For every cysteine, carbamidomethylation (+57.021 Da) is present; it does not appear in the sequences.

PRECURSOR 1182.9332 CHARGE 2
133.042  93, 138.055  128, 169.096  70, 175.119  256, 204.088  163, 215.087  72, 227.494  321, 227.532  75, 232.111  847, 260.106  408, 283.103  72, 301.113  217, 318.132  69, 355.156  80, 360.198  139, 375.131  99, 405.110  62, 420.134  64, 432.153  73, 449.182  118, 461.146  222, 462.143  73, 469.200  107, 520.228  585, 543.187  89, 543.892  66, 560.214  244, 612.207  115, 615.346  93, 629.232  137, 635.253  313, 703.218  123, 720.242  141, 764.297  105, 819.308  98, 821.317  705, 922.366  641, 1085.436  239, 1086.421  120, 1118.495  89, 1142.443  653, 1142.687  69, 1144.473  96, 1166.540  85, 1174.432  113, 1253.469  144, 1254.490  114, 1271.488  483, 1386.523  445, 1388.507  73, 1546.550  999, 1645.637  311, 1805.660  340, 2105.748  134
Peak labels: 175.119 y1, 360.198 y3, 520.228 y4, 635.253 y5, 764.297 y6, 821.317 y7, 922.366 y8, 1085.436 y9, 1142.443 y10, 1271.488 y11, 1386.523 y12, 1546.550 y13, 1645.637 y14, 1805.660 y15, 2105.748 y18, 260.106 b2, 375.131 b3, 432.153 b4, 560.214 b5, 720.242 b6, 819.308 b7, 1253.469 y11-H2O, 543.187 b5-NH3, 703.218 b6-NH3, 133.042 a1, 232.111 a2, 1174.432 prec-NH3++, 301.113 int(N(+0.98)GQ), 405.110 int(CDE), 420.134 int(CVC), 461.146 int(N(+0.98)GQC)
Leading candidate: CVN(+0.98)GQCVCDEGYTGEDCGQR
Estimated confidence: 0.99
Modifications: deamidation on N3
Theoretical neutral mass: 2363.8511 Da
Error: +0.3 ppm
Observed mass: 2363.852 Da
Stretches of unproven order: C1-V2, G18-Q19

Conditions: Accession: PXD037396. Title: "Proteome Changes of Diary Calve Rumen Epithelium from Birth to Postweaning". The sample was prepared from Bos taurus. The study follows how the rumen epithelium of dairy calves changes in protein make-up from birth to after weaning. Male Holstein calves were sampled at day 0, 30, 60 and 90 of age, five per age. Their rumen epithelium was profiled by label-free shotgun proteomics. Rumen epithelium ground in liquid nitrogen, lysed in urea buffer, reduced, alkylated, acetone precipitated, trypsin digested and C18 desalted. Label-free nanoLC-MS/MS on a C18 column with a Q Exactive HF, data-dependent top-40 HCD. Conditions of this sample: strain: Holstein; material: rumen epithelium. Proteolysis: trypsin. Run on Q Exactive HF, fragmented with HCD.